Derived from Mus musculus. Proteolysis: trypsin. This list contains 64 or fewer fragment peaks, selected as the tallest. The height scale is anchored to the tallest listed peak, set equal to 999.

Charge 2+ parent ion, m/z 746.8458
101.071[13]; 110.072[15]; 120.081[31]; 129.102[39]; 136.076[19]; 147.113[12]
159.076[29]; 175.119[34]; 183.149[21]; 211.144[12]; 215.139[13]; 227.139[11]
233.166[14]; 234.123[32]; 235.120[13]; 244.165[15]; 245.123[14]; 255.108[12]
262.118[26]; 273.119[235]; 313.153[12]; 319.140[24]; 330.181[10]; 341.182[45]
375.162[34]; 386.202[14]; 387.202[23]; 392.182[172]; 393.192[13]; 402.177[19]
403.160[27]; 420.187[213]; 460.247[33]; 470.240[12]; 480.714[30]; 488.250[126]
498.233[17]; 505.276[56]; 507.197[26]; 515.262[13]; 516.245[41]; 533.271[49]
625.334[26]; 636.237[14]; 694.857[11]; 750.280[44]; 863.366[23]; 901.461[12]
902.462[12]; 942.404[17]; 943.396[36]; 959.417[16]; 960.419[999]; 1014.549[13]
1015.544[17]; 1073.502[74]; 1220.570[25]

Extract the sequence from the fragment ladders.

The precursor at m/z 746.8458 with charge 2+ has a neutral mass of 1491.677 Da.

Beginning at water plus a proton (19.018), read the y ions from the C-terminus:
y1 175.119: +156.101 = R
y 507.197: +332.078 = a gap, left open
y 636.237: +129.040 = E
y 750.280: +114.043 = N
y 863.366: +113.086 = L/I
y 960.419: +97.053 = P
y 1073.502: +113.083 = L/I
y 1220.570: +147.068 = F
Subtract the last y ion from the whole peptide (MH+): 272.11 = a gap, left open

The b-ion series, read from the N-terminus, with a start of 1.007 (one proton):
b2 159.076: +158.069 = a gap, perhaps A + S, or G + T
b3 273.119: +114.043 = N
b4 420.187: +147.068 = F
b5 533.271: +113.084 = L/I

Result: (158.069 Da)NFLPLNE(332.078 Da)R, incomplete where a mass is shown. L = Leu or Ile.

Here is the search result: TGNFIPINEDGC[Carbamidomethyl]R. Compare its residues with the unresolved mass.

The gap of 158.069 is TG, calculated 158.069.
The gap of 332.078 is DGC[Carbamidomethyl], calculated 332.079.
Peptide mass: 1491.678 Da (calculated).

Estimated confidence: very strong
Peaks accounted for: Imm-F (120.081) | b2 (159.076) | y1 (175.119) | internal-IP-CO (183.149) | internal-IP (211.144) | internal-NF-CO (234.123) | a3 (245.123) | b3-H2O (255.108) | internal-NF (262.118) | b3 (273.119) | internal-GNF (319.140) | b4-H2O (402.177) | b4-NH3 (403.160) | b4 (420.187) | y8^2 (480.714) | a5 (505.276) | y4 (507.197) | b5-H2O (515.262) | b5-NH3 (516.245) | b5 (533.271) | y5 (636.237) | y6 (750.280) | y7 (863.366) | y8-H2O (942.404) | y8-NH3 (943.396) | y8 (960.419) | y9 (1073.502) | y10 (1220.570)